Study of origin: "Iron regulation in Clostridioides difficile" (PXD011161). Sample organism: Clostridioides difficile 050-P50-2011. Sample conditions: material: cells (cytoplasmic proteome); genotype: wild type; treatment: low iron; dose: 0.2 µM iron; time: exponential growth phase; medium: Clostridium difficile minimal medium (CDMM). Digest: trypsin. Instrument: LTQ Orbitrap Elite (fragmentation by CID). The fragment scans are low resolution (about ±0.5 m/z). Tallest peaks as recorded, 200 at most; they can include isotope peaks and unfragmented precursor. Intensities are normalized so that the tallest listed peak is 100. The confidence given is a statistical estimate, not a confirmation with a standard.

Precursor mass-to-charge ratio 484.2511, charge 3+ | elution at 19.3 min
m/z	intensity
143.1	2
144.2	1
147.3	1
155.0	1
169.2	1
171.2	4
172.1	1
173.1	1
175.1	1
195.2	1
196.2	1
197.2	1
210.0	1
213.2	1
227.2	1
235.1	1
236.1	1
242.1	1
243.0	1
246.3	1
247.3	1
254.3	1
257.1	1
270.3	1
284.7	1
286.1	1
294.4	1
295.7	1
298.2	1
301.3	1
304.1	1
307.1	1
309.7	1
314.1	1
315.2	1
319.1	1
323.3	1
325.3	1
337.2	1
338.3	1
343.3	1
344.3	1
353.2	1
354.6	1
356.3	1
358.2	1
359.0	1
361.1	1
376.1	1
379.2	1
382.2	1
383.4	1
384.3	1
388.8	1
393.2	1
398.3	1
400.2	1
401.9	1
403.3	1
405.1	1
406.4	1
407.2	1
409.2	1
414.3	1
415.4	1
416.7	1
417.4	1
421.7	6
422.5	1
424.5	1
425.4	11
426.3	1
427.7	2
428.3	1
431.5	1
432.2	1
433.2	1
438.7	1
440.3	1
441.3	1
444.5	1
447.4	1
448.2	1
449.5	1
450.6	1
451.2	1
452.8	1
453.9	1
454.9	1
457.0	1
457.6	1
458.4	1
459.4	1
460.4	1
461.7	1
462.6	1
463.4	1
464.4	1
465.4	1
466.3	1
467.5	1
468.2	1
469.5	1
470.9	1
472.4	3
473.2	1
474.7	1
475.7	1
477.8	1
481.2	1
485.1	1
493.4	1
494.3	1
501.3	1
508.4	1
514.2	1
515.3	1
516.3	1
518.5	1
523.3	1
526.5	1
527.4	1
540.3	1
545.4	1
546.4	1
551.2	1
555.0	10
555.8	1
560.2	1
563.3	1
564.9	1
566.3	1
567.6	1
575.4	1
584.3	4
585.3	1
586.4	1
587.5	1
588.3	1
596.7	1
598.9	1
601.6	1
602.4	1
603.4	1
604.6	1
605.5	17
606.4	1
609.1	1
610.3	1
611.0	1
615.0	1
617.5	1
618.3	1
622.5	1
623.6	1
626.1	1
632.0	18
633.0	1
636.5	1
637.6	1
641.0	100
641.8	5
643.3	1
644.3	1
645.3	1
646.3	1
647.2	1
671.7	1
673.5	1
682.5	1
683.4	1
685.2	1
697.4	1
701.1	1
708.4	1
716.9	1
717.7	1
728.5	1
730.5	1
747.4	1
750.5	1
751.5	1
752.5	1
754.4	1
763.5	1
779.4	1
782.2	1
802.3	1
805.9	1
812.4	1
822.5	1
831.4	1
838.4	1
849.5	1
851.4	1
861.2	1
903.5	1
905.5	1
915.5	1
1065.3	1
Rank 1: GIATGSDVKESSTAK
P(correct): 90%
Mods: none
Chemical formula: C59H103N17O25
Neutral mass: 1449.731 Da
Order not shown by the fragments: G1-I2, G5-D7, V8-K15
Peaks accounted for:
ion	m/z
y8^2+	425.4
y11^2+	555.0
y12^2+	605.5
y13^2+	641.0
y13^3+	427.7
b2	171.2
y13-H2O^2+	632.0
y13-H2O^3+	421.7
b7-H2O	584.3
a2	143.1
b7-H2O isotope	585.3